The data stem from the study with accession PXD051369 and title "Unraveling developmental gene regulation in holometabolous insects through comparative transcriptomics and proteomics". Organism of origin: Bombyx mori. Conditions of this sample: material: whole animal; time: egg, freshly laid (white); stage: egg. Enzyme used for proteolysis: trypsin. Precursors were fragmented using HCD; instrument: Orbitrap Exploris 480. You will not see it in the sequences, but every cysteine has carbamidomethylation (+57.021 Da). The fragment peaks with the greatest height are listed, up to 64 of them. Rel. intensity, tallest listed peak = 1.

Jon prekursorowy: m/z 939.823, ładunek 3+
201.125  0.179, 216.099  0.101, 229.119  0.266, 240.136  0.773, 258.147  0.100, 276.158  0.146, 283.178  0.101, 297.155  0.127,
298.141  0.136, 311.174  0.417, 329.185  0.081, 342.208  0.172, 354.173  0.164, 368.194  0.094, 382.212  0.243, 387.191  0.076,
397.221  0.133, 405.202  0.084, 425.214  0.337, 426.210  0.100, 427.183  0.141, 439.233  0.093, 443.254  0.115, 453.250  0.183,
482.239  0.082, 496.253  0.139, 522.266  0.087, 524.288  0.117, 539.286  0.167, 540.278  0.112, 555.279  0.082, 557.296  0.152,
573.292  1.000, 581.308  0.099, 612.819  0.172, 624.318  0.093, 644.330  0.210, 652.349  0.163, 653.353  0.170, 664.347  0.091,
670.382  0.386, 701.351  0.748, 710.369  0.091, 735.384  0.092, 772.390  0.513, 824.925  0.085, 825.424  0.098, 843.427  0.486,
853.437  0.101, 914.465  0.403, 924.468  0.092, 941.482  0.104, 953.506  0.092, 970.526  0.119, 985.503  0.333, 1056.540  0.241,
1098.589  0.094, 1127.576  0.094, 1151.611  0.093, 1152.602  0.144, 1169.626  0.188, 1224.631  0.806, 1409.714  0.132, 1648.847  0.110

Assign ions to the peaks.
276.158 y2 | 405.202 y3 | 573.292 y5 | 644.330 y6 | 701.351 y7 | 772.390 y8 | 843.427 y9 | 914.465 y10 | 985.503 y11 | 1056.540 y12 | 1127.576 y13 | 1224.631 y14 | 612.819 y14 2+ | 1409.714 y17 | 1648.847 y20 | 824.925 y20 2+ | 924.468 y23 2+ | 229.119 b2 | 342.208 b3 | 443.254 b4 | 557.296 b5 | 670.382 b6 | 970.526 b10 | 1098.589 b12 | 1169.626 b13 | 258.147 y2-H2O | 387.191 y3-H2O | 555.279 y5-H2O | 825.424 y9-H2O | 539.286 b5-H2O | 653.353 b6-NH3 | 953.506 b10-NH3 | 1151.611 b13-H2O | 1152.602 b13-NH3 | 201.125 a2 | 216.099 internal TN | 240.136 internal AAP | 298.141 internal PAE | 311.174 internal AAPA | 329.185 internal ITN | 382.212 internal PAAAA | 425.214 internal PAAGGA | 427.183 internal PAEE | 453.250 internal PAAAAA

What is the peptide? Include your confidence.
DLITNIGSGVGAAPAAGGAPAAAAAAGAPAEEK
Match probability: 0.99

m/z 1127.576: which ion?
m/z: 1127.576 | Ion: y13 | Description: the last 13 residues (AAAAAAGAPAEEK), charge 1+

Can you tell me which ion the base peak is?
You are looking at y5 at m/z 573.292, which corresponds to the last 5 residues (PAEEK), charge 1+.